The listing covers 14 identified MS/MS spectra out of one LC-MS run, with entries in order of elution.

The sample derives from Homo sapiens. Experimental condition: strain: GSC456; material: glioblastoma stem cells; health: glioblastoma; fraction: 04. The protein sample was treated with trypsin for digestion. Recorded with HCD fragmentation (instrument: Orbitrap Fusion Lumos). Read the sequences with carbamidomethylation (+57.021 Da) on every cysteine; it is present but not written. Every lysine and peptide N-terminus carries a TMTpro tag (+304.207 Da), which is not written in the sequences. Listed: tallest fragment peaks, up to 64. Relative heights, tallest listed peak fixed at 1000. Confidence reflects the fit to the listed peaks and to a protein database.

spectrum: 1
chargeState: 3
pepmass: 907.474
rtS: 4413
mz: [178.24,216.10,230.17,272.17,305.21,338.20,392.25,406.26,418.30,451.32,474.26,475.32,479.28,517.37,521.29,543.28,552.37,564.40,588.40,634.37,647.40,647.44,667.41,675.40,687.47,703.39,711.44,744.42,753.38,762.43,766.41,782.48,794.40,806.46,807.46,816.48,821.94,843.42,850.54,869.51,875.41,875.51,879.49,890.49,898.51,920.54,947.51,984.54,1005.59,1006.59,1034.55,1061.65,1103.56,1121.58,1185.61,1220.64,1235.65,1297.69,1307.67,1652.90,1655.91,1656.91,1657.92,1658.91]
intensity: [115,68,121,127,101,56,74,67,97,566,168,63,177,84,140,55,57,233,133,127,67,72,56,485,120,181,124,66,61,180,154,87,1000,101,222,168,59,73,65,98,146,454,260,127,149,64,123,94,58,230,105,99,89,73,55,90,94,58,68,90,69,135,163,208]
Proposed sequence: SSPVSQGSSVSLNSNDSAM[+15.9949]LK at M+1
How sure: very strong, 99%
From protein: Signal-induced proliferation-associated 1-like protein 1 (SIPA1L1, O43166); Residues: 113-133; Protein's organism: Homo sapiens
Marked peaks:
305.21 cleaved tag
392.25 b1
451.32 y1
479.28 b2
564.40 y2
647.40 a4
647.44 y3-64
675.40 b4
711.44 y3
744.42 b5-18
762.43 b5
782.48 y4
869.51 y5
890.49 b6
920.54 y6-64
947.51 b7
984.54 y6
1034.55 b8
1103.56 b9-18
1121.58 b9
1185.61 y8
1220.64 b10
1235.65 y9-64
1307.67 b11

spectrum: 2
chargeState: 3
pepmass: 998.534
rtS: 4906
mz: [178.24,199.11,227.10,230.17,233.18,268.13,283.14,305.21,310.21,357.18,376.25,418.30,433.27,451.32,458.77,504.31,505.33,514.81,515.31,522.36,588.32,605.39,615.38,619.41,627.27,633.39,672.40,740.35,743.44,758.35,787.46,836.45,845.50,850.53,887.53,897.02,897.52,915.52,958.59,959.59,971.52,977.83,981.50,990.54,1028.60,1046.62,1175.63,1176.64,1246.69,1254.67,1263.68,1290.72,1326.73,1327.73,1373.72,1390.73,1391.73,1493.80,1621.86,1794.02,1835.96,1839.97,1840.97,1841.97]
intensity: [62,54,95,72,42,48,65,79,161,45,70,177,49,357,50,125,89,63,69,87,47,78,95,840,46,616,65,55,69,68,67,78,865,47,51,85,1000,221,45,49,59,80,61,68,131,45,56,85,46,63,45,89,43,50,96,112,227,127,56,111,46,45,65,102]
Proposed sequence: LSQPGQLM[+15.9949]SQPSTASNSLPEPAK at M+1
How sure: very strong, 98%
From protein: Inhibitor of nuclear factor kappa-B kinase subunit beta (IKBKB, O14920); Residues: 681-703; Protein's organism: Homo sapiens
Marked peaks:
199.11 int PE-28
227.10 int PE
283.14 int QPG
305.21 cleaved tag
310.21 y3^2+
357.18 int PSTA
418.30 b1
451.32 y1
505.33 b2
514.81 y7-17^2+
515.31 y7-17^2+ M+1
522.36 y2
605.39 a3
615.38 b3-18
619.41 y3
633.39 b3
787.46 b5
845.50 y5
887.53 a6
897.52 b6-18
915.52 b6
958.59 y6
959.59 y6 M+1
1028.60 b7
1175.63 b8
1176.64 b8 M+1
1246.69 y9
1326.73 b10-64
1327.73 b10-64 M+1
1390.73 b10
1391.73 b10 M+1

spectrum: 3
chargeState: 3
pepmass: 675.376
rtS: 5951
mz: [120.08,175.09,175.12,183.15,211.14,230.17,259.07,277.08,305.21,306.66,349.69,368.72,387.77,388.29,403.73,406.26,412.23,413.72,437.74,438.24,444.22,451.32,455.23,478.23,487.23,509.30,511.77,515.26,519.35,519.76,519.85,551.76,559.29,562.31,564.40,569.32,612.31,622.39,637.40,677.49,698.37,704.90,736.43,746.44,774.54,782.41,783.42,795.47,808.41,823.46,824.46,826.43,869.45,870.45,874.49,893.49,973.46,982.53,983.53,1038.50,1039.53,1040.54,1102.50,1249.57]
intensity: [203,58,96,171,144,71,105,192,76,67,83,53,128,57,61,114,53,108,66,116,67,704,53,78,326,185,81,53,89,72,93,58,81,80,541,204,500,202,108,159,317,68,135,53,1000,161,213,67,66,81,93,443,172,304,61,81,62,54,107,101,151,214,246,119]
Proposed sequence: TYEQM[+15.9949]EFPLLK at M+1
How sure: very strong, 99%
From protein: Activity-dependent neuroprotector homeobox protein (ADNP, Q9H2P0); Residues: 718-728; Protein's organism: Homo sapiens
Marked peaks:
120.08 F immonium
183.15 int PL-28
211.14 int PL
259.07 int M[+15.9949]E-18
277.08 int M[+15.9949]E
305.21 cleaved tag
387.77 y4^2+
406.26 b1
451.32 y1
564.40 y2
569.32 b2
677.49 y3
698.37 b3
774.54 y4
808.41 b4-18
826.43 b4
973.46 b5
1038.50 b6-64
1102.50 b6
1249.57 b7

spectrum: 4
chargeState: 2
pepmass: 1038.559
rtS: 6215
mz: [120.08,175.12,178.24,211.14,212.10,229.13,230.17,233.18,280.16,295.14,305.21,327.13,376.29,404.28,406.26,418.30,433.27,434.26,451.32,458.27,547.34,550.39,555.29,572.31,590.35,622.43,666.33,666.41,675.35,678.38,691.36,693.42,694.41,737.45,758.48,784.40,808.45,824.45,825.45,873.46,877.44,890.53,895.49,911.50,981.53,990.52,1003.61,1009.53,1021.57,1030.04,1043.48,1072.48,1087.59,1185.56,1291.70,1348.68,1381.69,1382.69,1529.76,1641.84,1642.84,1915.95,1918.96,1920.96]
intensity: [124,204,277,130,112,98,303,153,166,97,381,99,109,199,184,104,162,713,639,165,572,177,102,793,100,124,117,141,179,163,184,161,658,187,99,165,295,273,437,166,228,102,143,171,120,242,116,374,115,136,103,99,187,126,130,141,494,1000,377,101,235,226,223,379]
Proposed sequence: ELFPVLCQPDNPSVR at M+1
How sure: strong, 90%
From protein: ATP-dependent RNA helicase DHX8 (DHX8, Q14562); Residues: 117-131; Protein's organism: Homo sapiens
Marked peaks:
120.08 F immonium
175.12 y1
305.21 cleaved tag
327.13 int PDN
406.26 a1
434.26 b1
458.27 y4
547.34 b2
555.29 y5-17
572.31 y5
666.41 a3
694.41 b3
784.40 y7
890.53 b5
1003.61 b6
1072.48 y9
1185.56 y10
1291.70 b8
1381.69 y12
1382.69 y12 M+1
1641.84 y14
1642.84 y14 M+1

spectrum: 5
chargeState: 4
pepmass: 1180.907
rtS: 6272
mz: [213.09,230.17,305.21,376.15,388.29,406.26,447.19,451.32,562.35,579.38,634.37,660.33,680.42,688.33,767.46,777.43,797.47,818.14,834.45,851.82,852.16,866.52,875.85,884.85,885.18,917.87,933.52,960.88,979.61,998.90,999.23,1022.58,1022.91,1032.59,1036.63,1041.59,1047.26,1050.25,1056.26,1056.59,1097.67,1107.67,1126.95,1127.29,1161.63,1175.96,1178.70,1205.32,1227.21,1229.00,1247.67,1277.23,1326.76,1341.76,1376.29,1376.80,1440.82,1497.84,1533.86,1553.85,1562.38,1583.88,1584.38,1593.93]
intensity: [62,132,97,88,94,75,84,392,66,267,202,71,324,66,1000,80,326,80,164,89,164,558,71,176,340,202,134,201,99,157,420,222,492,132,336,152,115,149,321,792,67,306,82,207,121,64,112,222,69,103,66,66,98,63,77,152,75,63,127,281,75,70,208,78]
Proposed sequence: TLDAEVVEKPAKEETVVENATPDYAAGLVSTQK at M+1
How sure: very strong, 98%
From protein: Negative elongation factor A (NELFA, Q9H3P2); Residues: 277-309; Protein's organism: Homo sapiens
Marked peaks:
213.09 int PD
305.21 cleaved tag
376.15 int PDY
406.26 b1
447.19 int PDYA
451.32 y1
562.35 y2-17
579.38 y2
634.37 b3
680.42 y3
767.46 y4
777.43 y12^2+
797.47 b9^2+
818.14 b14^3+
834.45 b5
851.82 b15^3+
852.16 b15^3+ M+1
866.52 y5
884.85 b16^3+
885.18 b16^3+ M+1
917.87 b17^3+
933.52 b6
960.88 b18^3+
979.61 y6
998.90 b19^3+
999.23 b19^3+ M+1
1022.58 b20^3+
1022.91 b20^3+ M+1
1032.59 b7
1036.63 y7
1056.26 b21^3+
1056.59 b21^3+ M+1
1097.67 b12^2+
1107.67 y8
1126.95 b23^3+
1127.29 b23^3+ M+1
1161.63 b8
1178.70 y9
1247.67 b27^3+
1277.23 b15^2+
1326.76 b16^2+
1341.76 y10
1376.29 b17^2+
1376.80 b17^2+ M+1
1440.82 b18^2+
1497.84 b19^2+
1553.85 y12
1583.88 b21^2+
1584.38 b21^2+ M+1
1593.93 b9

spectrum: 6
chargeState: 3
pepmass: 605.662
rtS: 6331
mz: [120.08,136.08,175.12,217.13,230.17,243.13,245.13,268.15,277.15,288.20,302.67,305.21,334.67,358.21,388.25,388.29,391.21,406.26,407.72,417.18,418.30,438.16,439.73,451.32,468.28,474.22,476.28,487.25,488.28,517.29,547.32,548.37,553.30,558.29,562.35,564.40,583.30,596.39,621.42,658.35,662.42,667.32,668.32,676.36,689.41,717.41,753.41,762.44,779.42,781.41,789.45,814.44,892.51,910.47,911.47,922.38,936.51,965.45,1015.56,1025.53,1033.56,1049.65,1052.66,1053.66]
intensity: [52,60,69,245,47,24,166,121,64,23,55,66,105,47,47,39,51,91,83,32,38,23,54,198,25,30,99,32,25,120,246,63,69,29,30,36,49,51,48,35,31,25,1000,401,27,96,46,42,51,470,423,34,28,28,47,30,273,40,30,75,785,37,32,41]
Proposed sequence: TM[+15.9949]DLPFLEASTLR at M+1
How sure: very strong, 99%
From protein: 1-phosphatidylinositol 4,5-bisphosphate phosphodiesterase gamma-1 (PLCG1, P19174); Residues: 227-239; Protein's organism: Homo sapiens
Marked peaks:
120.08 F immonium
175.12 y1
217.13 int PF-28
243.13 int LE
245.13 int PF
288.20 y2
305.21 cleaved tag
358.21 int LPF
406.26 b1
476.28 y4
487.25 int PFLE
517.29 y9^2+
547.32 y5
553.30 b2
558.29 int PFLEA
658.35 y6-18
668.32 b3
676.36 y6
717.41 b4-64
753.41 a4
781.41 b4
789.45 y7
936.51 y8
1015.56 y9-18
1025.53 b6
1033.56 y9

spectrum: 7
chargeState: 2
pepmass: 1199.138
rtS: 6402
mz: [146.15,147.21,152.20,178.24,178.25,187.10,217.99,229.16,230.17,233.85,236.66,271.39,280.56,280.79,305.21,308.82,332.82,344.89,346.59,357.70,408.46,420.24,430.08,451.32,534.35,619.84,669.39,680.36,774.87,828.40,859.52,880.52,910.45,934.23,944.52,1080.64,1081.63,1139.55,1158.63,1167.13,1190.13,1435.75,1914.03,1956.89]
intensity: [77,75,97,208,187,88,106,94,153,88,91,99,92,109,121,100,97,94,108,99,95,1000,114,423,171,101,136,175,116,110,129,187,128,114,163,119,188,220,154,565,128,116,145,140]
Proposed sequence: DPYTEQTISLFQAM[+15.9949]K at M+1
How sure: very strong, 99%
From protein: Plectin (PLEC, Q15149); Residues: 3910-3924; Protein's organism: Homo sapiens
Marked peaks:
305.21 cleaved tag
420.24 b1
451.32 y1
534.35 y2-64
669.39 y3
680.36 b3
880.52 y5-64
910.45 b5
944.52 y5
1080.64 y7-64
1081.63 y7-64 M+1
1139.55 b7
1190.13 precursor-17^2+

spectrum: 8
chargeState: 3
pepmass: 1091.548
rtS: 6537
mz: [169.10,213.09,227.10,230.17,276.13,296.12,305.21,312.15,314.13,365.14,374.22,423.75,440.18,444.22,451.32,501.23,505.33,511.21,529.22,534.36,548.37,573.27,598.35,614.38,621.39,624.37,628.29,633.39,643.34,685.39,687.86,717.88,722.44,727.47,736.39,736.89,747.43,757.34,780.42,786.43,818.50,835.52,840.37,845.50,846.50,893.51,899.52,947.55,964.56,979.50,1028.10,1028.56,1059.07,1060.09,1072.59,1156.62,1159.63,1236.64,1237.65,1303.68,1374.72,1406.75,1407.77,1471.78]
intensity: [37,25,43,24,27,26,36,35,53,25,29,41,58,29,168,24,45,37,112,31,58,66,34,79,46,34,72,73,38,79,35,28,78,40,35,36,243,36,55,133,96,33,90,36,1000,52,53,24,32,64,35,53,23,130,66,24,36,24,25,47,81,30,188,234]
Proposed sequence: AM[+15.9949]SAVLCCGPVADNVGLSSDGYLYK at M+1
How sure: strong, 90%
From protein: Protein furry homolog-like (FRYL, O94915); Residues: 1111-1135; Protein's organism: Homo sapiens
Marked peaks:
305.21 cleaved tag
451.32 y1
614.38 y2
727.47 y3
780.42 b5
893.51 b6
947.55 y5
1236.64 y8
1237.65 y8 M+1
1406.75 y10

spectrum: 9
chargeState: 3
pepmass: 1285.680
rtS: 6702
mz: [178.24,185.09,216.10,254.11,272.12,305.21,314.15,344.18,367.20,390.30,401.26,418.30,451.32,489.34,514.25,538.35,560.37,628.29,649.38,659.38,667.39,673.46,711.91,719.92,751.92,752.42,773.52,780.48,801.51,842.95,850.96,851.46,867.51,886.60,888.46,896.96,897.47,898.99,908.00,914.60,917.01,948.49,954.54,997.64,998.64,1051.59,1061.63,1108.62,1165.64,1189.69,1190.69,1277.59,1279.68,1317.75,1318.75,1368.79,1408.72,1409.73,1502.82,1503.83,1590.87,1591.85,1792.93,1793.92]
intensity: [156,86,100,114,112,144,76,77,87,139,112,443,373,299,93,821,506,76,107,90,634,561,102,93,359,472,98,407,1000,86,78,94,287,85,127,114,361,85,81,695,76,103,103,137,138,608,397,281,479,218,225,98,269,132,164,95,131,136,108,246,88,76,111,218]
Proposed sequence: LAALQLM[+15.9949]QQNASQLETPSSLENGGPSSLESK at M+2
How sure: very strong, 99%
From protein: Clustered mitochondria protein homolog (CLUH, O75153); Residues: 623-653; Protein's organism: Homo sapiens
Marked peaks:
185.09 int PS
216.10 int SQ
254.11 int PSS-18
272.12 int PSS
305.21 cleaved tag
314.15 int QNA
344.18 int LET
390.30 a1
418.30 b1
451.32 y1
489.34 b2
514.25 int PSSLE
538.35 y2
560.37 b3
628.29 int PSSLEN
649.38 y3-18
667.39 y3
673.46 b4
773.52 a5
780.48 y4
801.51 b5
867.51 y5
886.60 a6
888.46 y15-17^2+
896.96 y15^2+
897.47 y15^2+ M+1
914.60 b6
954.54 y6
997.64 b7-64
998.64 b7-64 M+1
1051.59 y7
1061.63 b7
1108.62 y8
1165.64 y9
1189.69 b8
1190.69 b8 M+1
1279.68 y10
1317.75 b9
1318.75 b9 M+1
1408.72 y11
1409.73 y11 M+1
1502.82 b11
1503.83 b11 M+1
1792.93 y15
1793.92 y15 M+1

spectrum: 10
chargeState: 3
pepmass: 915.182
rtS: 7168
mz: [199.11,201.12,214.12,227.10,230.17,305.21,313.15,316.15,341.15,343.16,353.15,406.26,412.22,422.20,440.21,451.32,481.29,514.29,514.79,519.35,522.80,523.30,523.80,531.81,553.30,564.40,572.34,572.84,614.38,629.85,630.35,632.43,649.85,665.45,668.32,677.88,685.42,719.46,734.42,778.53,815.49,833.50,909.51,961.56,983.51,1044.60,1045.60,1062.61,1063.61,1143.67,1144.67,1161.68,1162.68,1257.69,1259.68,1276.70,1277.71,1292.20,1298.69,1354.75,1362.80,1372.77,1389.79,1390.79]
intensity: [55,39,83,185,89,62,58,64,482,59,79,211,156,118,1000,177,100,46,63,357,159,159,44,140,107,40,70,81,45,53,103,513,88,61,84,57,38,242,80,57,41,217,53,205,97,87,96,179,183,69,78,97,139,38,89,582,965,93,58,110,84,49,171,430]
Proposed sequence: TILSNQTVDIPENVDITLK and a sodium ion in place of a proton (+21.982 Da), position not fixed by the fragments
How sure: strong, 90%
From protein: Large ribosomal subunit protein uL6 (RPL9, P32969); Residues: 3-21; Protein's organism: Homo sapiens
Marked peaks:
305.21 cleaved tag
316.15 int TVD
406.26 b1
451.32 y1
519.35 b2
564.40 y2
632.43 b3
665.45 y3
677.88 y9^2+
719.46 b4
734.42 y10^2+
778.53 y4
815.49 b5-18
833.50 b5
909.51 precursor-17^3+
961.56 b6
1044.60 b7-18
1045.60 b7-18 M+1
1062.61 b7
1063.61 b7 M+1
1143.67 b8-18
1144.67 b8-18 M+1
1161.68 b8
1162.68 b8 M+1
1257.69 y8
1259.68 b9-17
1276.70 b9
1354.75 y9
1372.77 b10-17
1389.79 b10

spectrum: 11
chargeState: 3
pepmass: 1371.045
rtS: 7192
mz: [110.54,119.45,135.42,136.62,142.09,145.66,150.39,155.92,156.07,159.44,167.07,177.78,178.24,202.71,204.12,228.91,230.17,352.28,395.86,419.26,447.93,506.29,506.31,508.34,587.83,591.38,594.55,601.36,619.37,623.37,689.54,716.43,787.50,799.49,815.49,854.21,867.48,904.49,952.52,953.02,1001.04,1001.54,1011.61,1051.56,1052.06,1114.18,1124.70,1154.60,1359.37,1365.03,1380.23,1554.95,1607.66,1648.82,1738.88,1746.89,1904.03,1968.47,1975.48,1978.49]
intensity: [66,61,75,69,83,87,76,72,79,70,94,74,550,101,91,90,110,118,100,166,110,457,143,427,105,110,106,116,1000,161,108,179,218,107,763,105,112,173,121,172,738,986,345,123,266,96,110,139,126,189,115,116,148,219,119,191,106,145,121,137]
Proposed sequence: NSLPVPVLETYNTCDTPPPLNNLTPYRDDGK at M+2
How sure: strong, 90%
From protein: Actin-binding protein WASF2 (WASF2, Q9Y6W5); Residues: 114-144; Protein's organism: Homo sapiens
Marked peaks:
419.26 b1
506.29 b2
508.34 y2
591.38 a3
601.36 b3-18
619.37 b3
623.37 y3
716.43 b4
787.50 a5
815.49 b5
952.52 y14^2+
953.02 y14^2+ M+1
1001.04 y15^2+
1001.54 y15^2+ M+1
1011.61 b7
1051.56 y16^2+
1052.06 y16^2+ M+1
1124.70 b8
1154.60 y7
1904.03 y14

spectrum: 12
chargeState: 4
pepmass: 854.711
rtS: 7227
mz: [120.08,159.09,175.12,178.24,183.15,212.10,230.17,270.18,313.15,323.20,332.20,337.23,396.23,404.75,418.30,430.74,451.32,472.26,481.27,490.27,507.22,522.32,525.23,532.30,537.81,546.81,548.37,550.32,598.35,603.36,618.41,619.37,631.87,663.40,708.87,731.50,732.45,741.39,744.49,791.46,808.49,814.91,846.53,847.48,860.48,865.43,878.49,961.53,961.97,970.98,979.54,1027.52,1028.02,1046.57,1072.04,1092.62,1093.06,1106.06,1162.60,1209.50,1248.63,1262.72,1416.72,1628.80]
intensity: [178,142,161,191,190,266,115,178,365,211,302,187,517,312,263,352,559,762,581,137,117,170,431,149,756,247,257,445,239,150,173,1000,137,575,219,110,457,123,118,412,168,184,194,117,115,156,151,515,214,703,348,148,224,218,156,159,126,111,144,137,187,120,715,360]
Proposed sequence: GTSLQSTILGVIPNTPDPASDAQDLPPLHR at M+1
How sure: very strong, 99%
From protein: Lon protease homolog 2, peroxisomal (LONP2, Q86WA8); Residues: 49-78; Protein's organism: Homo sapiens
Marked peaks:
175.12 y1
212.10 int PN
270.18 int LGV
313.15 int PNT
522.32 y4
525.23 int PNTPD
532.30 b3-18
550.32 b3
619.37 y5
663.40 b4
708.87 y13^2+
732.45 y6
791.46 b5
814.91 y15^2+
847.48 y7
860.48 b6-18
865.43 y16^2+
878.49 b6
961.53 b7-18
961.97 y18-18^2+
970.98 y18^2+
979.54 b7
1027.52 y19^2+
1028.02 y19^2+ M+1
1046.57 y9
1092.62 b8
1248.63 y11
1262.72 b10
1416.72 y13
1628.80 y15

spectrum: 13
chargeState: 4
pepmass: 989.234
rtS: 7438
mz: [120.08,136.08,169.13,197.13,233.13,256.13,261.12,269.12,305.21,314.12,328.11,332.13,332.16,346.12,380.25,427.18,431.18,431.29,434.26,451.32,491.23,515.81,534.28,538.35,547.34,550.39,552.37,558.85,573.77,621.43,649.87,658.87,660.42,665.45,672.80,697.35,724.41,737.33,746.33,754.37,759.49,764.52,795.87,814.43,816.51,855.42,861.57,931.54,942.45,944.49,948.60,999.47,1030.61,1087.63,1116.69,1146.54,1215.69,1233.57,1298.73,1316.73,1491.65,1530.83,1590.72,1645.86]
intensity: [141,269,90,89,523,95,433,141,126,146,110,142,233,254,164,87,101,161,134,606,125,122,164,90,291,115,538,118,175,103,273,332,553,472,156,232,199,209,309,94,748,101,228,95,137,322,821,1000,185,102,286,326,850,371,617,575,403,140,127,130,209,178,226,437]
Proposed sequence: NDYGTSGFSEEVLYYTSGCAPSM[+15.9949]PASPVLTK at M+1
How sure: very strong, 98%
From protein: Fibronectin type-III domain-containing protein 3A (FNDC3A, Q9Y2H6); Residues: 447-477; Protein's organism: Homo sapiens
Marked peaks:
120.08 F immonium
136.08 Y immonium
256.13 int APS
305.21 cleaved tag
314.12 int PSM[+15.9949]-18
328.11 int SEE-18
332.13 int PSM[+15.9949]
346.12 int SEE
431.29 y5^2+
451.32 y1
534.28 b2
552.37 y2
558.85 y8^2+
665.45 y3
697.35 b3
724.41 y11^2+
754.37 b4
764.52 y4
855.42 b5
861.57 y5
942.45 b6
948.60 y6
999.47 b7
1116.69 y8
1146.54 b8
1233.57 b9
1491.65 b11
1590.72 b12

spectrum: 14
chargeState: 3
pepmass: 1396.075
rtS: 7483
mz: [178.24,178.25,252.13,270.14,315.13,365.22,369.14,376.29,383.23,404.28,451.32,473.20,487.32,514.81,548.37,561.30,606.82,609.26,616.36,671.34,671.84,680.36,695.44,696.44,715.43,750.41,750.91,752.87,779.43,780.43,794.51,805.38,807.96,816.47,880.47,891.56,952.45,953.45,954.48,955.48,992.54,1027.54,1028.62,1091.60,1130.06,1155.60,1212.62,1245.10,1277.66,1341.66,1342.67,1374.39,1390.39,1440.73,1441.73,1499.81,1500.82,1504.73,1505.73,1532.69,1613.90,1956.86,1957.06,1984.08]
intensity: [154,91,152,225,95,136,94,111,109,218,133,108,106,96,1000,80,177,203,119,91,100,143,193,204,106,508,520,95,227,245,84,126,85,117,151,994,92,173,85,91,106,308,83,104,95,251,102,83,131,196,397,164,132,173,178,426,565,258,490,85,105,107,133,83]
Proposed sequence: VM[+15.9949]EVTFQGEYPATLVSQGAEIIPSGTEHPVFPK at M+3
How sure: very strong, 98%
From protein: FMR1-interacting protein NUFIP2 (NUFIP2, Q7Z417); Residues: 531-563; Protein's organism: Homo sapiens
Marked peaks:
252.13 int PAT-18
270.14 int PAT
315.13 int QGE
376.29 a1
383.23 int PATL
404.28 b1
451.32 y1
487.32 b2-64
514.81 y6^2+
548.37 y2
609.26 int PSGTEH
616.36 b3-64
680.36 b3
695.44 y3
696.44 y3 M+1
715.43 b4-64
750.41 y11^2+
750.91 y11^2+ M+1
779.43 b4
780.43 b4 M+1
794.51 y4
816.47 b5-64
880.47 b5
891.56 y5
1027.54 b6
1028.62 y6
1091.60 b7-64
1155.60 b7
1212.62 b8
1277.66 b9-64
1341.66 b9
1342.67 b9 M+1
1440.73 b10-64
1441.73 b10-64 M+1
1499.81 y11
1500.82 y11 M+1
1504.73 b10
1505.73 b10 M+1